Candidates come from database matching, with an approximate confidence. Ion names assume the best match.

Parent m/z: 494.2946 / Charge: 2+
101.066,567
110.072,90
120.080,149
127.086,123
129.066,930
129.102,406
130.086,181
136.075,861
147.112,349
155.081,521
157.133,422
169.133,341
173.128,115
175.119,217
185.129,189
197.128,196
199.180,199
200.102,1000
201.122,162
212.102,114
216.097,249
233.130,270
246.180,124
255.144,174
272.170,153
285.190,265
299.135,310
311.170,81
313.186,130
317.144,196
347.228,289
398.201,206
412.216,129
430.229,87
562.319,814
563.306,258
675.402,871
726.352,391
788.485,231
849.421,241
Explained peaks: y1 = 147.11 | y2 = 246.18 | y3 = 347.23 | y5 = 562.32 | y6 = 675.40 | y7 = 788.49 | b2 = 129.07 | b3 = 200.10 | b4 = 313.19 | y1-H2O = 129.10 | y1-NH3 = 130.09 | a4 = 285.19 | internal SQT-H2O = 299.14 | internal SQT = 317.14 | internal ISQT = 430.23
Rank 1: GAALISQTVK
Certainty: very strong
Alternatives: nothing close
Protein: Large ribosomal subunit protein uL22 (rplV, A0AA87NNP3) | Protein positions: 50-59 | Measured neutral mass: 986.575 Da | Residues the ladder does not order: G1-A2, S6-Q7

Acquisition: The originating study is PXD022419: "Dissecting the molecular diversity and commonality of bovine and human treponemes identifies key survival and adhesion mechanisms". Experimental condition: material: cell pellet. The sample was digested using trypsin. Spectra were acquired on Q Exactive.